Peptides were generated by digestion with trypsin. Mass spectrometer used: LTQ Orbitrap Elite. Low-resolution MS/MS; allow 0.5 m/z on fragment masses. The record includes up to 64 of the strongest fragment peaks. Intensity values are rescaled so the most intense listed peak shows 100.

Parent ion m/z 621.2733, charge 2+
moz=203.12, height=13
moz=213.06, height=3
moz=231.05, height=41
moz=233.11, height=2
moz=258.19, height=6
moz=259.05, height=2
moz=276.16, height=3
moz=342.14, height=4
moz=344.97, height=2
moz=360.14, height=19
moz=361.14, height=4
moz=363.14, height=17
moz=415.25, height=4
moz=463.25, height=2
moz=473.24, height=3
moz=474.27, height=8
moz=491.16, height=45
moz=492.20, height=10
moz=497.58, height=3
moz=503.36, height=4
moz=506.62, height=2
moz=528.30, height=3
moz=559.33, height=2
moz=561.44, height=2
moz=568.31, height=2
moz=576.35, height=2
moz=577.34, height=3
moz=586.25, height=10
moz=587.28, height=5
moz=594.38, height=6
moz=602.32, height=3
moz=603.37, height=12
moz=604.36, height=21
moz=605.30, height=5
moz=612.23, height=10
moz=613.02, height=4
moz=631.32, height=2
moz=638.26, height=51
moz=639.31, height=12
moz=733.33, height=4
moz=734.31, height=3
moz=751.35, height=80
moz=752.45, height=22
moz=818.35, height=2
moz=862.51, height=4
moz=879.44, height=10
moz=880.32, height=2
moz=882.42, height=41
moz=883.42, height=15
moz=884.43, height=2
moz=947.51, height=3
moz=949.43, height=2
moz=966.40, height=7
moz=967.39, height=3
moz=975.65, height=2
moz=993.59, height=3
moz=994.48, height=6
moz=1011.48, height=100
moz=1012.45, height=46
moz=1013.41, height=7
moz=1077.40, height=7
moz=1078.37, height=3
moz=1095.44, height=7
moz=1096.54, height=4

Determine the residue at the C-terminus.
Lysine, written K.

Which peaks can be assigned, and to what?
276.16 y_2, 363.14 y_3, 638.26 y_5, 751.35 y_6, 882.42 y_7, 1011.48 y_8, 231.05 b_2, 360.14 b_3, 604.36 b_5, 879.44 b_7, 966.40 b_8, 1095.44 b_9, 258.19 y_2-H2O, 474.27 y_4-NH3, 994.48 y_8-NH3, 213.06 b_2-H2O, 342.14 b_3-H2O, 586.25 b_5-H2O, 949.43 b_8-NH3, 1077.40 b_9-H2O, 203.12 a_2, 463.25 a_4, 491.16 b_4 or y_4, 612.23 precursor-H2O²⁺, 361.14 b_3 M+1, 587.28 b_5-H2O M+1, 605.30 b_5 M+1, 639.31 y_5 M+1, 752.45 y_6 M+1, 880.32 b_7 M+1, 883.42 y_7 M+1, 967.39 b_8 M+1, 1012.45 y_8 M+1, 1096.54 b_9 M+1

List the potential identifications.
TEEMLM(ox)QSEK, 0.99

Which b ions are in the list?
b2, b3, b5, b7, b8 and b9.